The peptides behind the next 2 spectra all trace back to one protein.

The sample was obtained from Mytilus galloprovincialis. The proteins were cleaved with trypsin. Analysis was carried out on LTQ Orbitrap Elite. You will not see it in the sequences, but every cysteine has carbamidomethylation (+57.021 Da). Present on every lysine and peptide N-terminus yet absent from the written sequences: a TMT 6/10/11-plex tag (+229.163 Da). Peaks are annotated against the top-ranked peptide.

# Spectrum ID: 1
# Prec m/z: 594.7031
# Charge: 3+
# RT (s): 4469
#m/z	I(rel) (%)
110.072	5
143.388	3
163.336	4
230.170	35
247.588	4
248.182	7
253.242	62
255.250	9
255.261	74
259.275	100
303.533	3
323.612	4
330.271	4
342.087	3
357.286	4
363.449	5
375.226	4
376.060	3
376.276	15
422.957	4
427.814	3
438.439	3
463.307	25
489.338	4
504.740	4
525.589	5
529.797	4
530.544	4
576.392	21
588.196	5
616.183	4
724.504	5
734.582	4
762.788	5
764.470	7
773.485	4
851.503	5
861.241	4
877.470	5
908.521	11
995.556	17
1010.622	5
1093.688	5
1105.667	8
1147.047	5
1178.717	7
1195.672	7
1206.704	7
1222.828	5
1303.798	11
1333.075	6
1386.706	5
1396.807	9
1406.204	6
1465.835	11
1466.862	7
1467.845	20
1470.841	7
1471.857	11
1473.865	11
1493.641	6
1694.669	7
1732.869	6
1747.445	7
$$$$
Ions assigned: 376.28 -> y1, 463.31 -> y2, 576.39 -> y3, 764.47 -> y5, 851.50 -> y6, 908.52 -> y7, 995.56 -> y8, 1195.67 -> y10, 1105.67 -> b7, 1206.70 -> b8, 1178.72 -> a8, 230.17 -> tag ion
Match: KSLSGSSTLSK
Confidence: 99%
Other candidates: nothing close

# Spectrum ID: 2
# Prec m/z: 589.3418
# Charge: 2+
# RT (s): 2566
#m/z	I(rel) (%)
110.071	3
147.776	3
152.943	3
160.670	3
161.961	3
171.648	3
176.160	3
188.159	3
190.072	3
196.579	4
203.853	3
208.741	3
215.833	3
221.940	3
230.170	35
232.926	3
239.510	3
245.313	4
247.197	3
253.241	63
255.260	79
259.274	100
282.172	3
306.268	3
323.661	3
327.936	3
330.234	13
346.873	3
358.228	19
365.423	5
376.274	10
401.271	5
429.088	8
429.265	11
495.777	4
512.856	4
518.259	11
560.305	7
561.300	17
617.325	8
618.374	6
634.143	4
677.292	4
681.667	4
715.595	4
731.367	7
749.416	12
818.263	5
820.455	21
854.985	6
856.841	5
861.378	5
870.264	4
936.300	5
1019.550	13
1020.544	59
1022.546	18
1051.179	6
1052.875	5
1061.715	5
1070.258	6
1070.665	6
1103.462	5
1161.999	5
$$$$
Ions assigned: 376.27 -> y1, 618.37 -> y4, 749.42 -> y5, 820.46 -> y6, 358.23 -> b1, 429.27 -> b2, 560.31 -> b3, 617.33 -> b4, 731.37 -> b5, 330.23 -> a1, 401.27 -> a2, 230.17 -> tag ion
Match: QAMGNAK
Confidence: 99%
Other candidates: nothing close

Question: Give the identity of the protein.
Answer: VWFA domain-containing protein (MGAL_10B022924, A0A8B6HIP6).

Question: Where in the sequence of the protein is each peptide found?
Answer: KSLSGSSTLSK (151-161), QAMGNAK (555-561).

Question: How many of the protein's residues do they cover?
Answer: 3% coverage, from 18 of 691 residues.